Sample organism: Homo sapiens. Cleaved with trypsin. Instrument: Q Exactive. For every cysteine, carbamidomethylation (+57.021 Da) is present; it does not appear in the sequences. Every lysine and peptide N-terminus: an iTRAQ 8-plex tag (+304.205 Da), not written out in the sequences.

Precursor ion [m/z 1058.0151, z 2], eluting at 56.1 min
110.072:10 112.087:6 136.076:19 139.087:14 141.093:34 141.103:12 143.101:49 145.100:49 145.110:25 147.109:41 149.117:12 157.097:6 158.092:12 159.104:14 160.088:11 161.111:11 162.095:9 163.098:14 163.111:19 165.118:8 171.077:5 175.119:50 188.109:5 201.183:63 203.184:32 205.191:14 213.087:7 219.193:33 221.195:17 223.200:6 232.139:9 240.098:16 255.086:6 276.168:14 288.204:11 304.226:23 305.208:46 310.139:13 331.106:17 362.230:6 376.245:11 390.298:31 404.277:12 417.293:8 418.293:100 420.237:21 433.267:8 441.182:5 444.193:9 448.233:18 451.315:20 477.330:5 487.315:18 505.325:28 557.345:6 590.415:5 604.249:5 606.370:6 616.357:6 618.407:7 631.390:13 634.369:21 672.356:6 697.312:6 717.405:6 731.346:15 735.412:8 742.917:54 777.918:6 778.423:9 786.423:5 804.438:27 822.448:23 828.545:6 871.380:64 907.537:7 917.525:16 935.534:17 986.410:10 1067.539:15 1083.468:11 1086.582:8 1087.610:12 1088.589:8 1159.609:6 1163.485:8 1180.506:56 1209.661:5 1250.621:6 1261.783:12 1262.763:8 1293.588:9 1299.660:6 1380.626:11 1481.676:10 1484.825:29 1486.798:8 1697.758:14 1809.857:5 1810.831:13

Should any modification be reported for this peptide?
No, none.

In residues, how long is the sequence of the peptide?
The peptide is 15 residues long.

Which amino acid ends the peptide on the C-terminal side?
Arginine [R].

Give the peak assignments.
ion	m/z
b1	418.293
y6	871.380
y9	1180.506
y1	175.119
a1	390.298
b2	505.325
b5-18	804.438
b5	822.448
b3	634.369
Imm-Y	136.076
y3	448.233
b2-18	487.315
b6	935.534
b6-18	917.525
y14	1697.758
int PPD	310.139
y1-17	158.092
y8	1083.468
y11	1380.626
y2	288.204
y7	986.410
y12	1481.676
y10	1293.588
b4	735.412
y9-17	1163.485
a6	907.537
a3	606.370
Imm-R-17	112.087
b3-18	616.357
b4-18	717.405
a2	477.330
b13-18	1809.857
int PPDM	441.182

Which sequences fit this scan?
ISETSLPPDMYECLR [99%]

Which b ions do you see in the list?
b1, b2, b3, b4, b5 and b6.

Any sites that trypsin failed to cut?
None.